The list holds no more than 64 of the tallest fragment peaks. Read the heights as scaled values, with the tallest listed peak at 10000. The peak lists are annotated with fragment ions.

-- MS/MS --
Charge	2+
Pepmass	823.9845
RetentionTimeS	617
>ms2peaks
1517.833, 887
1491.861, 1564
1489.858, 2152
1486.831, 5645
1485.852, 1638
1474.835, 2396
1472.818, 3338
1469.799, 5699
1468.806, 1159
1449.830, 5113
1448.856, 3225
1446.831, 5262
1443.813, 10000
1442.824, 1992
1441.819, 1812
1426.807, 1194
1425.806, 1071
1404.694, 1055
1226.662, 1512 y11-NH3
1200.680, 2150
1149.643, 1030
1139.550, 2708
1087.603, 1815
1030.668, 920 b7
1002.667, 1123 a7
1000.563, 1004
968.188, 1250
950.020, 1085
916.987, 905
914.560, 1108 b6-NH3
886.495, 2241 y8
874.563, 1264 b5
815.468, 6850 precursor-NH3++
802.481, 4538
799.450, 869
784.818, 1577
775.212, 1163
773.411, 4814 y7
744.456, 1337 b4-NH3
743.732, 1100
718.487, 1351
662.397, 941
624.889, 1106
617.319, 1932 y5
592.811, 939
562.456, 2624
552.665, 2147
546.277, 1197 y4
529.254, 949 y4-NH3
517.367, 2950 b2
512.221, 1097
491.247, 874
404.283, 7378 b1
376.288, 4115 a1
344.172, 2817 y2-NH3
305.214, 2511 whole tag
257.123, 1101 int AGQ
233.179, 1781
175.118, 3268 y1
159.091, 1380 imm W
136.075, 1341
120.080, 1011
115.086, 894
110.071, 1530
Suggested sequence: [+304.2071]-VLSR[+0.9840]LGVAGQWR (70%)
Neutral mass: 1645.954 Da

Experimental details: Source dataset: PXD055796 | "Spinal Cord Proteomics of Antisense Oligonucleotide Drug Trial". The biological source of the sample is Homo sapiens. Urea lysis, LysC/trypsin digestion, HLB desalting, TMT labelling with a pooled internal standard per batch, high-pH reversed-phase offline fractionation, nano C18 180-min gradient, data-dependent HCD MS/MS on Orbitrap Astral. The sample: run type: fraction series; material: spinal cord tissue; extract: high-pH reversed-phase peptide fraction; fraction: 28. Digested with trypsin. Note that the data were acquired on Orbitrap Astral with HCD fragmentation.